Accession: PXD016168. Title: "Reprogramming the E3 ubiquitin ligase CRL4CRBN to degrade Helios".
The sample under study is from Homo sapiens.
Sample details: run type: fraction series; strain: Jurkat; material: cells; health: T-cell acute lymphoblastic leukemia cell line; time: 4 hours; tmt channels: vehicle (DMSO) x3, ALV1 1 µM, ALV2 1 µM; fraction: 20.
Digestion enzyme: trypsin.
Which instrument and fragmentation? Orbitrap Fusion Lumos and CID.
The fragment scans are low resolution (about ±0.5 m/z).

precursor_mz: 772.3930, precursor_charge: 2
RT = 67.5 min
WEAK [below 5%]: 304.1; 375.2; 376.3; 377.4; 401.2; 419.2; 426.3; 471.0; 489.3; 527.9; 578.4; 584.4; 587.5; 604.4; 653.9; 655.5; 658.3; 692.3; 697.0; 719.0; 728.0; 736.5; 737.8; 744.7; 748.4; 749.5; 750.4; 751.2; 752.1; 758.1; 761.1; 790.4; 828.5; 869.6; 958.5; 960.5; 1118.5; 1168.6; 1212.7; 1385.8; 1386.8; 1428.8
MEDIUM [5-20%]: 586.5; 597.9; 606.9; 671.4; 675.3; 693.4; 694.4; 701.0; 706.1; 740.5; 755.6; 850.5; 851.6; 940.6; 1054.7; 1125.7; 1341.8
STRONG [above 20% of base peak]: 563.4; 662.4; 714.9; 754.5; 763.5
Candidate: [TMT6plex]-PVSAAVDANASESP (confidence 99%)
Chemical formula: C62[13C]4H107N16[15N]O25
Precursor error: -0.9 ppm
Explained intensity: 34%
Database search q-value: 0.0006
From protein: Golgi reassembly-stacking protein 2 (GORASP2, Q9H8Y8)
Protein positions: 439-452
Organism: Homo sapiens
Precursor neutral mass: 1542.771 Da
Residues whose order the peaks leave open: P1-V2, S3-A4
Marked peaks:
ion	m/z
y6	604.4
y7	675.3
y8	790.4
b2	426.3
b4	584.4
b5	655.5
b6	754.5
b7	869.6
b8	940.6
b9	1054.7
b10	1125.7
b11	1212.7
b12	1341.8
b13	1428.8
y7-NH3	658.3
b6-H2O	736.5
b7-H2O	851.6
precursor-H2O^2+	763.5
b6 isotope	755.6